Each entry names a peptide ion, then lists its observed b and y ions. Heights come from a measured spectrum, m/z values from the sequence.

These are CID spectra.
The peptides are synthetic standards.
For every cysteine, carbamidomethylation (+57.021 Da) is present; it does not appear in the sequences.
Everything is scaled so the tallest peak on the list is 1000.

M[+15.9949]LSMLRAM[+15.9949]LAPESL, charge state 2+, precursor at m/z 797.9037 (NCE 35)
[1150.58,1000] <b10>
[445.23,470] <y4>
[732.36,365] <b13 2+>
[1079.54,140] <b9>
[516.27,120] <y5>
[688.84,95] <b12 2+>
[776.39,80] <y7>
[966.46,62] <b8>
[575.79,56] <b10 2+>
[1003.52,56] <y9>
[592.28,45] <b5>
[724.39,43] <y13 2+>
[629.35,40] <y6>
[748.38,40] <b6>
[819.42,32] <b7>
[1116.61,32] <y10>
[624.32,31] <b11 2+>
[624.33,31] <y11 2+>
[479.20,31] <b4>
[847.42,24] <y8>
[1334.68,21] <y12>
[540.27,16] <b9 2+>
[502.27,10] <y9 2+>
[410.21,8] <b7 2+>
[1376.67,7] <b12>
[261.13,6] <b2>
[348.16,3] <b3>
[348.18,3] <y3>
[1463.71,2] <b13>

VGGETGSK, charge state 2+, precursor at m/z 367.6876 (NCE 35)
[635.30,1000] <y7>
[578.28,653] <y6>
[157.10,241] <b2>
[392.21,101] <y4>
[343.16,58] <b4>
[147.11,36] <y1>
[291.17,35] <y3>
[521.26,31] <y5>
[214.12,23] <b3>
[318.15,19] <y7 2+>
[234.14,17] <y2>
[501.23,17] <b6>
[444.21,10] <b5>
[261.13,7] <y5 2+>
[588.26,6] <b7>

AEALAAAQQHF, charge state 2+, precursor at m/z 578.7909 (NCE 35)
[527.28,1000] <b6>
[456.25,908] <b5>
[272.12,857] <b3>
[559.26,829] <y4>
[478.75,596] <y9 2+>
[385.21,549] <b4>
[201.09,442] <b2>
[496.25,426] <b10 2+>
[431.20,353] <y3>
[303.15,169] <y2>
[386.69,161] <y7 2+>
[443.23,113] <y8 2+>
[543.27,105] <y10 2+>
[166.09,12] <y1>
[351.17,10] <y6 2+>

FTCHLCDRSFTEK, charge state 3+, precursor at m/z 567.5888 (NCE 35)
[726.82,1000] <y11 2+>
[777.35,534] <y12 2+>
[777.83,534] <b12 2+>
[646.81,433] <y10 2+>
[521.73,344] <y8 2+>
[578.28,129] <y9 2+>
[545.73,121] <b8 2+>
[546.21,121] <b4>
[384.21,102] <y6 2+>
[713.31,87] <b11 2+>
[934.35,46] <b7>
[249.12,45] <b2>
[662.78,44] <b10 2+>
[659.30,42] <b5>
[524.27,37] <y4>
[441.72,29] <y7 2+>
[409.15,24] <b3>
[767.40,22] <y6>
[589.25,15] <b9 2+>
[467.68,14] <b7 2+>
[611.30,13] <y5>
[410.17,13] <b6 2+>
[1042.46,12] <y8>
[882.43,12] <y7>
[276.16,12] <y2>
[819.33,10] <b6>
[330.15,8] <b5 2+>
[1155.55,6] <y9>
[377.20,5] <y3>
[1177.49,3] <b9>
[1324.56,2] <b10>
[189.11,2] <y3 2+>
[306.16,2] <y5 2+>

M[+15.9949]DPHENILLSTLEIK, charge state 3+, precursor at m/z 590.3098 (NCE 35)
[483.72,1000] <b8 2+>
[803.49,975] <y7>
[690.40,819] <y6>
[540.26,734] <b9 2+>
[572.35,671] <y10 2+>
[427.18,406] <b7 2+>
[853.35,354] <b7>
[458.79,230] <y8 2+>
[966.43,226] <b8>
[603.37,201] <y5>
[916.57,161] <y8>
[502.32,137] <y4>
[402.25,112] <y7 2+>
[755.37,111] <b13 2+>
[811.91,96] <b14 2+>
[389.24,64] <y3>
[260.20,64] <y2>
[753.93,62] <y13 2+>
[626.22,51] <b5>
[740.27,43] <b6>
[515.33,41] <y9 2+>
[583.78,39] <b10 2+>
[263.07,36] <b2>
[497.18,30] <b4>
[634.30,26] <b11 2+>
[370.64,25] <b6 2+>
[1079.52,22] <b9>
[705.40,20] <y12 2+>
[302.19,16] <y5 2+>
[360.12,13] <b3>
[249.09,10] <b4 2+>
[636.87,8] <y11 2+>
[195.12,7] <y3 2+>
[1029.66,6] <y9>
[1143.70,1] <y10>

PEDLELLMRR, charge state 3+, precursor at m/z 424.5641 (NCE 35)
[587.82,1000] <y9 2+>
[523.29,660] <y8 2+>
[465.78,258] <y7 2+>
[344.72,225] <y5 2+>
[227.10,68] <b2>
[342.13,58] <b3>
[409.24,40] <y6 2+>
[584.26,39] <b5>
[175.12,31] <y1>
[549.29,30] <b9 2+>
[462.26,19] <y3>
[697.34,17] <b6>
[455.21,13] <b4>
[288.18,12] <y4 2+>
[575.34,5] <y4>
[331.22,5] <y2>
[231.63,4] <y3 2+>
[688.43,3] <y5>
[810.42,3] <b7>
[166.11,1] <y2 2+>
[941.46,1] <b8>
[817.47,1] <y6>

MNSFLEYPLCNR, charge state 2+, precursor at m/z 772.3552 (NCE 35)
[659.33,1000] <y5>
[822.39,612] <y6>
[951.44,451] <y7>
[1064.52,205] <y8>
[722.32,177] <b6>
[885.38,174] <b7>
[593.28,81] <b5>
[1298.62,78] <y10>
[449.19,64] <y3>
[1095.52,60] <b9>
[1255.55,50] <b10>
[1211.59,46] <y9>
[649.81,38] <y10 2+>
[562.28,36] <y4>
[480.19,26] <b4>
[289.16,24] <y2>
[246.09,21] <b2>
[606.30,18] <y9 2+>
[333.12,17] <b3>
[982.43,16] <b8>
[532.76,10] <y8 2+>
[1369.59,9] <b11>
[476.22,4] <y7 2+>
[1412.66,2] <y11>

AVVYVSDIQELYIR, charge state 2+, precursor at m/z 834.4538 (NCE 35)
[1136.59,1000] <y9>
[451.27,715] <y3>
[1217.64,540] <b11>
[821.45,406] <y6>
[1049.56,309] <y8>
[1235.66,301] <y10>
[693.39,294] <y5>
[699.87,284] <y11 2+>
[532.31,275] <b5>
[749.40,262] <y12 2+>
[564.35,254] <y4>
[433.24,215] <b4>
[1380.70,203] <b12>
[847.46,183] <b8>
[1104.56,169] <b10>
[934.54,167] <y7>
[1493.79,157] <b13>
[1398.73,152] <y11>
[975.51,133] <b9>
[288.20,127] <y2>
[619.34,107] <b6>
[734.37,104] <b7>
[270.18,56] <b3>
[618.34,18] <y10 2+>
[1497.79,15] <y12>
[568.80,4] <y9 2+>
[525.28,3] <y8 2+>

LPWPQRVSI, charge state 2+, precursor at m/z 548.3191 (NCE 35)
[699.41,1000] <y6>
[491.78,939] <y8 2+>
[443.25,581] <y7 2+>
[397.22,284] <b3>
[885.49,229] <y7>
[482.77,142] <b8 2+>
[211.14,66] <b2>
[474.30,64] <y4>
[439.26,63] <b7 2+>
[602.36,47] <y5>
[350.21,45] <y6 2+>
[877.50,26] <b7>
[219.13,24] <y2>
[389.72,22] <b6 2+>
[494.28,21] <b4>
[964.54,20] <b8>
[778.44,18] <b6>
[982.55,15] <y8>
[622.33,11] <b5>
[318.20,3] <y3>

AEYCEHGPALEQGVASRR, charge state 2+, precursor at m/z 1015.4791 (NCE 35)
[915.44,1000] <y16 2+>
[689.37,556] <y13 2+>
[1257.52,326] <b11>
[790.28,183] <b6>
[773.44,171] <y7>
[1855.84,168] <b17>
[847.30,154] <b7>
[928.42,127] <b17 2+>
[1240.68,101] <y12>
[1128.48,94] <b10>
[1183.65,89] <y11>
[1541.67,64] <b14>
[753.89,56] <y14 2+>
[833.91,54] <y15 2+>
[620.84,53] <y12 2+>
[1612.71,52] <b15>
[1385.58,50] <b12>
[944.36,44] <b8>
[902.48,30] <y8>
[489.29,30] <y4>
[1442.60,24] <b13>
[1377.73,22] <y13>
[645.38,21] <y6>
[653.22,20] <b5>
[592.33,17] <y11 2+>
[806.86,16] <b15 2+>
[771.34,12] <b14 2+>
[508.20,11] <b9 2+>
[508.29,11] <y9 2+>
[721.80,10] <b13 2+>
[1086.60,10] <y10>
[850.37,9] <b16 2+>
[524.18,8] <b4>
[629.26,5] <b11 2+>
[331.22,5] <y2>
[693.29,4] <b12 2+>
[588.36,3] <y5>
[364.15,2] <b3>

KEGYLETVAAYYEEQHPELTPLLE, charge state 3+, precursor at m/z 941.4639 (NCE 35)
[1176.56,1000] <b20 2+>
[1176.63,1000] <y10>
[1281.62,503] <b22 2+>
[1126.03,292] <b19 2+>
[471.28,176] <y4>
[1338.17,113] <b23 2+>
[572.33,54] <y5>
[1069.49,50] <b18 2+>
[956.44,47] <b16 2+>
[887.91,36] <b15 2+>
[911.51,30] <y8>
[920.47,24] <b8>
[1225.08,19] <b21 2+>
[1225.61,19] <b11>
[1048.57,19] <y9>
[1062.55,15] <b10>
[759.36,15] <b13 2+>
[823.88,15] <b14 2+>
[694.84,11] <b12 2+>
[880.92,11] <y14 2+>
[799.39,10] <y13 2+>
[1116.54,8] <y19 2+>
[685.41,8] <y6>
[613.31,8] <b11 2+>
[991.51,7] <b9>
[821.40,7] <b7>
[1434.71,6] <y12>
[814.46,5] <y7>
[1388.67,5] <b12>
[531.78,5] <b10 2+>
[916.44,5] <y15 2+>
[1305.67,4] <y11>
[717.86,4] <y12 2+>
[374.23,3] <y3>
[1001.49,3] <y17 2+>
[720.36,3] <b6>
[1517.72,3] <b13>
[1646.76,3] <b14>
[1173.08,2] <y20 2+>
[1597.77,2] <y13>
[591.31,2] <b5>
[296.16,2] <b5 2+>
[1052.02,2] <y18 2+>
[1911.88,1] <b16>
[1347.64,1] <y23 2+>
[653.34,1] <y11 2+>
[1774.82,1] <b15>
[588.82,1] <y10 2+>
[1760.84,1] <y14>
[478.23,1] <b4>
[411.21,1] <b7 2+>
[261.14,1] <y2>
[1254.61,1] <y21 2+>
[496.26,1] <b9 2+>
[315.17,1] <b3>

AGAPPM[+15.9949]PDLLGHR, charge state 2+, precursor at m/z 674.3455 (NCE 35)
[574.80,1000] <y10 2+>
[610.32,94] <y11 2+>
[807.45,90] <y7>
[541.24,63] <b6>
[1051.54,62] <y9>
[595.37,38] <y5>
[638.83,22] <y12 2+>
[482.28,19] <y4>
[753.32,19] <b8>
[638.30,19] <b7>
[526.27,19] <y9 2+>
[369.20,18] <y3>
[477.74,18] <y8 2+>
[979.49,16] <b10>
[1173.57,11] <b12>
[1148.59,11] <y10>
[297.16,10] <b4>
[866.41,8] <b9>
[587.29,8] <b12 2+>
[954.48,6] <y8>
[1036.51,5] <b11>
[312.18,5] <y2>
[394.21,3] <b5>
[710.39,2] <y6>
[1219.63,2] <y11>
[404.23,2] <y7 2+>
[200.10,1] <b3>
[1276.65,1] <y12>

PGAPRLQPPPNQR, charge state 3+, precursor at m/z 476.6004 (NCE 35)
[665.87,1000] <y12 2+>
[601.84,497] <y10 2+>
[354.69,298] <y6 2+>
[360.71,225] <b7 2+>
[720.42,204] <b7>
[708.38,169] <y6>
[409.24,169] <b8 2+>
[637.36,160] <y11 2+>
[611.33,136] <y5>
[514.27,114] <y4>
[457.76,101] <b9 2+>
[306.17,70] <y5 2+>
[226.12,61] <b3>
[155.08,53] <b2>
[553.31,30] <y9 2+>
[592.36,26] <b6>
[417.22,15] <y3>
[175.12,15] <y1>
[257.64,14] <y4 2+>
[627.34,13] <b12 2+>
[303.18,12] <y2>
[418.72,11] <y7 2+>
[563.31,10] <b11 2+>
[296.68,8] <b6 2+>
[240.14,8] <b5 2+>
[506.29,7] <b10 2+>
[479.27,4] <b5>
[817.47,3] <b8>
[323.17,3] <b4>
[209.11,3] <y3 2+>
[836.44,2] <y7>
[949.52,2] <y8>
[914.52,1] <b9>
[1125.62,1] <b11>

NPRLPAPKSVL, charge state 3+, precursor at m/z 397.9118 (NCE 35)
[543.35,1000] <y5>
[325.19,716] <b6 2+>
[530.82,433] <b10 2+>
[272.18,406] <y5 2+>
[289.67,274] <b5 2+>
[356.22,239] <y7 2+>
[539.34,231] <y10 2+>
[481.28,188] <b9 2+>
[481.29,188] <b4>
[649.38,140] <b6>
[132.10,120] <y1>
[241.15,67] <b4 2+>
[368.20,62] <b3>
[490.82,57] <y9 2+>
[614.39,52] <y6>
[711.44,46] <y7>
[373.72,38] <b7 2+>
[318.20,35] <y3>
[184.61,22] <b3 2+>
[212.10,21] <b2>
[446.30,18] <y4>
[437.77,12] <b8 2+>
[307.70,9] <y6 2+>
[231.17,6] <y2>
[578.34,3] <b5>
[746.43,2] <b7>
[824.52,1] <y8>